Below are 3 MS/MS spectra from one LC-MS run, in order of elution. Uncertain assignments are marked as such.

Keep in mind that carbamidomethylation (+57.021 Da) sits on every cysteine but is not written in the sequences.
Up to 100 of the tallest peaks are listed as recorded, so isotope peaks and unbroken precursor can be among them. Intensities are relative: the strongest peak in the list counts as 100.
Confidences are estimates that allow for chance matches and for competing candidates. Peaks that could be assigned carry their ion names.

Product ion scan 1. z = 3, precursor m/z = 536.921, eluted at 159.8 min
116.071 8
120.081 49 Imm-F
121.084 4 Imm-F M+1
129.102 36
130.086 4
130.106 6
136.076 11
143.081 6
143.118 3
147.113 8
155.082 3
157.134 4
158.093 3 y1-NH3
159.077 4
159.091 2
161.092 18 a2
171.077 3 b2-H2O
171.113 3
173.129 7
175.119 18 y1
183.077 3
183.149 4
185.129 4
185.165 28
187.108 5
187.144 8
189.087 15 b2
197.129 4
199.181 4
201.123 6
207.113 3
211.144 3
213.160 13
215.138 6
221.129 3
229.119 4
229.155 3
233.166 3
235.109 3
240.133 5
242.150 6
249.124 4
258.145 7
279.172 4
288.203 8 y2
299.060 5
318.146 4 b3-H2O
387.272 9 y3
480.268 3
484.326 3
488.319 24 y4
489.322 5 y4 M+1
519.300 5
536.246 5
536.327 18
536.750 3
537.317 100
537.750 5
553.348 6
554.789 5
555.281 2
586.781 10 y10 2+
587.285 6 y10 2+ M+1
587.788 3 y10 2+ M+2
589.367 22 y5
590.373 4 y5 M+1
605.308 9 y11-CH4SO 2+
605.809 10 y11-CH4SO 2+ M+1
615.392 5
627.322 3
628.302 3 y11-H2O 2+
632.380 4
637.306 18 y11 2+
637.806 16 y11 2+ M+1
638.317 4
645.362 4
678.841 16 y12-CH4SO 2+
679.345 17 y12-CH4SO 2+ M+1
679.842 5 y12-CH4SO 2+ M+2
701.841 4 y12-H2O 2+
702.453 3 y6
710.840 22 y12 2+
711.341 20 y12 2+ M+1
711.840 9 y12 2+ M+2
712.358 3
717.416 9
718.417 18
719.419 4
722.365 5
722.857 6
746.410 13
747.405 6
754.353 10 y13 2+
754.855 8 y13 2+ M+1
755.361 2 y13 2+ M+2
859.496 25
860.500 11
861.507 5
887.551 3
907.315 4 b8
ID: TSFTGEDM(ox)LTTVLR, carrying a sodium ion in place of a proton (+21.982 Da) at an undetermined site [probable, 90%]
Precursor neutral mass: 1607.741 Da

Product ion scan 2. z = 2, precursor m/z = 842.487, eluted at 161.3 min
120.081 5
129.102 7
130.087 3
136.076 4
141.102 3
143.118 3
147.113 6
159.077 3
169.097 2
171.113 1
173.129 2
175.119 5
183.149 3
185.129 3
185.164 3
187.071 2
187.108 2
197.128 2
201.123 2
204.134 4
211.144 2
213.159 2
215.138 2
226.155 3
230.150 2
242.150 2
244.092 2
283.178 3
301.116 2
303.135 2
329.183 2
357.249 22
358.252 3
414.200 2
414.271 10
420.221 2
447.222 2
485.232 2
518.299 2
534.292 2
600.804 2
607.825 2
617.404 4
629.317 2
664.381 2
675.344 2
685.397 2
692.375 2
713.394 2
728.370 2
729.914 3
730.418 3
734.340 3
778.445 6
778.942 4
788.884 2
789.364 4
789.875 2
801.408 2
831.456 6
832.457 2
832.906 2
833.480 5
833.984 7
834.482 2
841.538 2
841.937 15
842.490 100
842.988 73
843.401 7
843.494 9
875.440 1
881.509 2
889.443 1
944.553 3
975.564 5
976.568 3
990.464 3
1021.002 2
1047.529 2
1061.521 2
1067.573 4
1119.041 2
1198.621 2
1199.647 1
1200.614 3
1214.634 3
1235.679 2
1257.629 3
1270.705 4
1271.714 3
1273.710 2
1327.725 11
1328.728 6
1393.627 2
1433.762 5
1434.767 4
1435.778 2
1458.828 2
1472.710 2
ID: unknown
Precursor neutral mass: 1682.959 Da

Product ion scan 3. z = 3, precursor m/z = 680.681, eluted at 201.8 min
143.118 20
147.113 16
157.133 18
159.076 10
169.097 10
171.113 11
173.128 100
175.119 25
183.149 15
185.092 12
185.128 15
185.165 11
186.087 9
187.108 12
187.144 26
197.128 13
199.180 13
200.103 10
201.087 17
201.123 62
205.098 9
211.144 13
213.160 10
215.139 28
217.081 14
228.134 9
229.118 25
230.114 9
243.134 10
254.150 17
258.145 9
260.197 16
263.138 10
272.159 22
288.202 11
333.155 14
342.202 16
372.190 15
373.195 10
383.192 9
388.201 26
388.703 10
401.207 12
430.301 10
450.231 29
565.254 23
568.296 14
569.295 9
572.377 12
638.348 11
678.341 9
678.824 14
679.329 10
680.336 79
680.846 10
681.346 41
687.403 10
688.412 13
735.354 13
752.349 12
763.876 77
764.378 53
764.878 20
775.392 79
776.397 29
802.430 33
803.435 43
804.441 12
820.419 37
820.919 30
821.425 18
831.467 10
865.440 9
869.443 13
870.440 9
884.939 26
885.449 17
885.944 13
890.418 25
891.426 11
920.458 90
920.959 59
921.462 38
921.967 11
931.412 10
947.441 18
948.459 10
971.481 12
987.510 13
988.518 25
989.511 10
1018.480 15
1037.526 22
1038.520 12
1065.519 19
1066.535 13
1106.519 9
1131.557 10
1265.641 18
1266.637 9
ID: not identified
Precursor neutral mass: 2039.021 Da

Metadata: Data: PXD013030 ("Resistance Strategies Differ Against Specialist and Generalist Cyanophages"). Conditions of this sample: organism: Synechococcus; treatment: cyanophage infection. Proteins were digested with trypsin. Acquired on Q Exactive with HCD.